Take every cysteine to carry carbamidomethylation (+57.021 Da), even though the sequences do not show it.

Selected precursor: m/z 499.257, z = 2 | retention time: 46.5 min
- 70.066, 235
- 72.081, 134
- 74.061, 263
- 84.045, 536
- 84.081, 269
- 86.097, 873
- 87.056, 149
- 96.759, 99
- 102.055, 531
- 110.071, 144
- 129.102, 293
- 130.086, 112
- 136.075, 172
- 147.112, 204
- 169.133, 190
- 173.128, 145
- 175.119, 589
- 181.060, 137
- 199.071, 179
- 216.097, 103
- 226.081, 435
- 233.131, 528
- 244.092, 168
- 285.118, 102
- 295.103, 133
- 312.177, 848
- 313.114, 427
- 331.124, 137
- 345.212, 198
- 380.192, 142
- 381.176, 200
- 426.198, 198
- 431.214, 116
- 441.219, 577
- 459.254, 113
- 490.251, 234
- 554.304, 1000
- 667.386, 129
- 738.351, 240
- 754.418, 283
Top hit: ENSLIEHR (prob. 0.99)
Modifications: none
Formula: C41H68N14O15
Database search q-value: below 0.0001
Stretches of unproven order: E1-N2
Peaks accounted for: 84.045 = E-H2O immonium, 86.097 = L/I immonium, 87.056 = N immonium, 102.055 = a1, 110.071 = H immonium, 175.119 = y1, 216.097 = a2, 226.081 = b2-H2O, 244.092 = b2, 312.177 = y2, 313.114 = b3-H2O, 331.124 = b3, 380.192 = int. IEH, 426.198 = b4-H2O, 441.219 = y3, 490.251 = parent-H2O++, 554.304 = y4, 667.386 = y5, 754.418 = y6

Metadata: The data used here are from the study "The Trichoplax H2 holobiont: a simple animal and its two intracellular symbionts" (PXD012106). Organism: Trichoplax sp. H2. Recorded for this sample: material: whole animals. Proteins were proteolysed with trypsin. Mass spectrometer: Q Exactive. Fragmentation method: HCD.